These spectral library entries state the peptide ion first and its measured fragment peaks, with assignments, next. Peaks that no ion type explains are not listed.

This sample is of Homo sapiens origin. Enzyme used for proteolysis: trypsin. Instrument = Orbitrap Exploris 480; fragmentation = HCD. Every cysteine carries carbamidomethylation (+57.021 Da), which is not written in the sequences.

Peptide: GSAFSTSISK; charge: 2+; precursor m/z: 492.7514
117.065 / 11% [a2]
120.080 / 74% [immonium F]
129.101 / 31% [y1-H2O]
130.086 / 11% [y1-NH3]
145.060 / 19% [b2]
147.112 / 22% [y1]
198.086 / 52% [b3-H2O]
216.097 / 12% [b3]
234.143 / 18% [y2]
483.743 / 29% [p-H2O++]
535.307 / 16% [y5]
622.338 / 100% [y6]
840.444 / 33% [y8]
Chance of being right: 99%